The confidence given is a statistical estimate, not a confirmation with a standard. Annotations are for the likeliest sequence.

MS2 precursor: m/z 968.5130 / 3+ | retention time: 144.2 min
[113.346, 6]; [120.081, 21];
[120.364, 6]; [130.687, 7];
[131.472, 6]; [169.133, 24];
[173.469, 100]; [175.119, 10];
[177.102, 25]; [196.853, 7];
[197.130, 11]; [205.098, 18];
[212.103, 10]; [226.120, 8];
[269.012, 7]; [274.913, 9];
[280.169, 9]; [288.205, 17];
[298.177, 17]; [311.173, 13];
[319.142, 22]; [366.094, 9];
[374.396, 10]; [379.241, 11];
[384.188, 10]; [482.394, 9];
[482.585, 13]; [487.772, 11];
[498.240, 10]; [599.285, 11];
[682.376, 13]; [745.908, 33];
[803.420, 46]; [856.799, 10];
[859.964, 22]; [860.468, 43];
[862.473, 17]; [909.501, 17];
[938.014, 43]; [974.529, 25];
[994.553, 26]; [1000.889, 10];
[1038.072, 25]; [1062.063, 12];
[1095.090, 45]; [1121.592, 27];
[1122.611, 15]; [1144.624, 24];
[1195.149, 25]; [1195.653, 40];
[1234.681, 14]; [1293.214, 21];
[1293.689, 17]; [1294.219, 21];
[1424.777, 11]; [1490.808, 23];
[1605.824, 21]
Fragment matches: 175.12 y(1), 288.21 y(2), 974.53 y(8), 487.77 y(8)^2, 1121.59 y(9), 1234.68 y(10), 1490.81 y(13), 745.91 y(13)^2, 1605.82 y(14), 803.42 y(14)^2, 859.96 y(15)^2, 909.50 y(16)^2, 938.01 y(17)^2, 994.55 y(18)^2, 1038.07 y(19)^2, 1095.09 y(20)^2, 1144.62 y(21)^2, 1195.15 y(22)^2, 1293.21 y(24)^2, 862.47 y(24)^3, 205.10 b(2), 319.14 b(3), 498.24 b(5)-NH3, 599.29 b(6)-NH3, 177.10 a(2), 169.13 internal PV-CO, 197.13 internal PV, 212.10 internal NP, 280.17 internal PVT-H2O, 298.18 internal PVT, 311.17 internal NPV, 120.08 imm. F, 860.47 y(15)^2 M+1, 1195.65 y(22)^2 M+1
Putative IDs:
  GFNPVTVNSLGVLN(+0.98)GAQLFSLNKDELR 99%
Formula: C129H207N35O41
Monoisotopic mass: 2902.5189 Da
Precursor error: -0.6 ppm
Matched intensity: 70%
Bond coverage: 17 of 26
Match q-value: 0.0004
Protein: Epidermal growth factor receptor kinase substrate 8 (EPS8, Q12929)

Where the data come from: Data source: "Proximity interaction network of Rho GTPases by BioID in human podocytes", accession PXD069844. The biological material was derived from Homo sapiens. Recorded for this sample: material: immortalized podocytes, streptavidin pulldown; treatment: BioID bait Rac1; genotype: wild type. Protease used: trypsin. These spectra were measured on Orbitrap Fusion.